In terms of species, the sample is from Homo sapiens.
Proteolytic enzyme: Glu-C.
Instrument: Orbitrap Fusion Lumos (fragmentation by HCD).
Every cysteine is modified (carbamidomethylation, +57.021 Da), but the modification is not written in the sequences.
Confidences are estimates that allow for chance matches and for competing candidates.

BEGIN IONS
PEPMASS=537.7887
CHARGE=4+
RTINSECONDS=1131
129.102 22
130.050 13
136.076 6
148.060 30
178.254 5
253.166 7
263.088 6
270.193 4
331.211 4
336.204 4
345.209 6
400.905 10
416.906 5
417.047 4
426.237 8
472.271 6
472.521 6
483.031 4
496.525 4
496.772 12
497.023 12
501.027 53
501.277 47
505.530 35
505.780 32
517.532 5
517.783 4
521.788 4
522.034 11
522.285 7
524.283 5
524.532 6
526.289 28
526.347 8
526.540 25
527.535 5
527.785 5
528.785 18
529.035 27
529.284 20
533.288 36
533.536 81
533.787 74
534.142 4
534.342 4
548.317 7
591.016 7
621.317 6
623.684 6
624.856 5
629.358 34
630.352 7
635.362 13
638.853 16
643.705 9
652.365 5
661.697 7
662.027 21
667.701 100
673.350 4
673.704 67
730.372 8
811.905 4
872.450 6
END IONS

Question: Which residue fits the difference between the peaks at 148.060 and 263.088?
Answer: Here the gap is 115.028, a match for aspartate (D) with its residue mass of 115.027.

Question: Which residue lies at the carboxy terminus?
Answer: Glutamate (E).

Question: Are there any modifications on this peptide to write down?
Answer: No modification to report.

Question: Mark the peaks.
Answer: [(130.050, "y1-H2O"), (136.076, "Y immonium"), (148.060, "y1"), (253.166, "b2-NH3"), (263.088, "y2"), (270.193, "b2"), (336.204, "b5-H2O++"), (345.209, "b5++"), (426.237, "b10+++"), (526.347, "b4"), (533.288, "prec-H2O++++"), (533.536, "prec-NH3++++"), (533.787, "prec-NH3++++ M+1"), (548.317, "b13+++"), (591.016, "b14+++"), (629.358, "b15+++"), (638.853, "b10++"), (667.701, "b16+++"), (673.350, "y11++"), (730.372, "y12++"), (811.905, "y13++"), (872.450, "y7")]

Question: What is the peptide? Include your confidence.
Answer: LRQKYNVRSMPIRKDDE
Probability: 99%

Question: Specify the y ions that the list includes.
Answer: y1, y2, y7, y11, y12 and y13.